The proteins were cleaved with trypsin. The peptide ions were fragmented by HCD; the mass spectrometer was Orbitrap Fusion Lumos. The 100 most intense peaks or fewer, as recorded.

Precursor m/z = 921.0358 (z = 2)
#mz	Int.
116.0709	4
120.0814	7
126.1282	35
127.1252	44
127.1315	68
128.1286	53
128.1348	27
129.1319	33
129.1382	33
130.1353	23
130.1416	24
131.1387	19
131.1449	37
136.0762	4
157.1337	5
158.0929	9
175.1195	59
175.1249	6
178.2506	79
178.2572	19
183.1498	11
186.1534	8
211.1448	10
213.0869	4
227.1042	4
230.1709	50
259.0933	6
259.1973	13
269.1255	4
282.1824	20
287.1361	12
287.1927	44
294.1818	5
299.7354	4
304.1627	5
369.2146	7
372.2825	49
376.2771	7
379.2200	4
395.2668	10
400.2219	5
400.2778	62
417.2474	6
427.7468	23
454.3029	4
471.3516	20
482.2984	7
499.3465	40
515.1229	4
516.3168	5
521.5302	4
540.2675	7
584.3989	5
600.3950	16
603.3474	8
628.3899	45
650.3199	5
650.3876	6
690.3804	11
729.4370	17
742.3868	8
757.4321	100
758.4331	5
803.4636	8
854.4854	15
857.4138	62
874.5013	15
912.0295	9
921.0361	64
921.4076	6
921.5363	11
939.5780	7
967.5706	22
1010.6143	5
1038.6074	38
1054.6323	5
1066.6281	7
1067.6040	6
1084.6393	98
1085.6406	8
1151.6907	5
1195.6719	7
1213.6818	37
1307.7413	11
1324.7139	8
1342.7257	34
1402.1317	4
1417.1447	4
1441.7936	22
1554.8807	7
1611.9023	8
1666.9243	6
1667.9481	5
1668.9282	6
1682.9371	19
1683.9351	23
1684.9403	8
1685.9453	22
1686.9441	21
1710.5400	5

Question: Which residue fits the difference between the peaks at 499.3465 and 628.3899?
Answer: Difference 129.0434, in line with glutamate (E) (residue mass 129.0426).

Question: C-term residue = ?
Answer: Arginine (R).

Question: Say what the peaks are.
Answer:
- y1, 175.1195
- y2, 304.1627
- y3, 417.2474
- y4, 516.3168
- y5, 603.3474
- y6, 690.3804
- y7, 803.4636
- y8, 874.5013
- y10, 1084.6393
- y11, 1213.6818
- y12, 1342.7257
- y13, 1441.7936
- y14, 1554.8807
- b1, 287.1927
- b2, 400.2778
- b3, 499.3465
- b4, 628.3899
- b5, 757.4321
- b6, 854.4854
- b7, 967.5706
- b8, 1038.6074
- b9, 1151.6907
- y1-NH3, 158.0929
- y2-NH3, 287.1361
- y3-NH3, 400.2219
- y10-H2O, 1066.6281
- y10-NH3, 1067.6040
- y11-H2O, 1195.6719
- y12-H2O, 1324.7139
- b11-H2O, 1307.7413
- a1, 259.1973
- a2, 372.2825
- a3, 471.3516
- a4, 600.3950
- a5, 729.4370
- a7, 939.5780
- a8, 1010.6143
- precursor-H2O++, 912.0295
- precursor++, 921.0361
- internal PL-CO, 183.1498
- internal PL, 211.1448
- internal EP, 227.1042
- internal EE, 259.0933
- internal PLA, 282.1824
- internal PLAL, 395.2668
- internal PLALS, 482.2984
- cleaved tag, 230.1709
- tag reporter, 126.1282
- tag reporter, 127.1252
- tag reporter, 127.1315
- tag reporter, 128.1286
- tag reporter, 128.1348
- tag reporter, 129.1319
- tag reporter, 129.1382
- tag reporter, 130.1353
- tag reporter, 130.1416
- tag reporter, 131.1387
- tag reporter, 131.1449
- b5 M+1, 758.4331
- precursor++ M+1, 921.5363
- y10 M+1, 1085.6406

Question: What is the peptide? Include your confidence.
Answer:
1. (+229.16)-GLVEEPLALSSVLER - secure, 99%

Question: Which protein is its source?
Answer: Adenosylcobinamide kinase (Dhaf_3286, B8G2F4), residues 59 to 73.

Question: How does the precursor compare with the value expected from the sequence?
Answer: The calculated m/z comes out at 921.0327, for an error of +3.4 ppm.

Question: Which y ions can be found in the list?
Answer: y1, y2, y3, y4, y5, y6, y7, y8, y10, y11, y12, y13 and y14.

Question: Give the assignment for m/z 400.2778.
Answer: The ion b2 gives the peak at m/z 400.2778; it corresponds to the first 2 residues (GL), charge 1+.